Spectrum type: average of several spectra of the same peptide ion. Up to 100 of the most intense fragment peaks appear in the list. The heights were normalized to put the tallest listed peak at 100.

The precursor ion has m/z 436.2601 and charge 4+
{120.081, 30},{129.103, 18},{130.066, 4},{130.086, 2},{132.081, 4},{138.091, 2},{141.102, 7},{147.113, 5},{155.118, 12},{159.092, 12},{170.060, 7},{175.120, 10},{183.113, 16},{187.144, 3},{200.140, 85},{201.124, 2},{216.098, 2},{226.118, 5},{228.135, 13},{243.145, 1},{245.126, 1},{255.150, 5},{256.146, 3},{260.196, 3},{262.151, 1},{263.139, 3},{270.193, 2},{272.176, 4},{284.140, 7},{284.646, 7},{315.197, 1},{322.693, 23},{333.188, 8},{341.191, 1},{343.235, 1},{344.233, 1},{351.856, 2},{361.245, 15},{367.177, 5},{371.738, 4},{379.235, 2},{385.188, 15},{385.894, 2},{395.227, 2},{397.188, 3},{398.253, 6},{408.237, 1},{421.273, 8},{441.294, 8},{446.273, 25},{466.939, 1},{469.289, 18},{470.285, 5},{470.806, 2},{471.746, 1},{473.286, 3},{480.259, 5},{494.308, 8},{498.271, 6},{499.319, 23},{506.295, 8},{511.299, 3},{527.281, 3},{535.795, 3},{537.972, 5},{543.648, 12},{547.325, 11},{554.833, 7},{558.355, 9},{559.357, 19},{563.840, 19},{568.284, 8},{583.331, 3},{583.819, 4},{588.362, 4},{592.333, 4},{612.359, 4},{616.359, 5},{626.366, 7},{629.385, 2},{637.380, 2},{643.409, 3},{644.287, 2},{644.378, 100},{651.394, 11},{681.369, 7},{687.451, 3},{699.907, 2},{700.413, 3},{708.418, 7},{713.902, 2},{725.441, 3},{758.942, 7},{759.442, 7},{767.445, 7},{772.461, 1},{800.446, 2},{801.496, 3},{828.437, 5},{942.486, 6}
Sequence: RLQAFEGVVIAIRNR
Conf.: 99%
Other candidates: none close
Modified residues: none; Calculated mass: 1741.0111 Da; Explained intensity: 20%; Bond coverage: 10 of 14; Protein match: Large ribosomal subunit protein bL19 (rplS, P0A7K6); Protein positions: 39-53; Order taken from the database: R1-L2, A11-N14
Annotated peaks: 120.081 [immonium F], 175.120 [y1], 270.193 [b2], 315.197 [y5^2], 371.738 [y6^2], 398.253 [b3], 421.273 [y7^2], 441.294 [a4], 469.289 [b4], 470.285 [b4+i], 470.806 [y8^2], 499.319 [y9^2], 554.833 [y10-18^2], 563.840 [y10^2], 588.362 [a5], 612.359 [y5-17], 616.359 [b5], 629.385 [y5], 637.380 [y11^2], 725.441 [y6-17]

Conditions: The sample was prepared from Escherichia coli. The fragments were produced by HCD.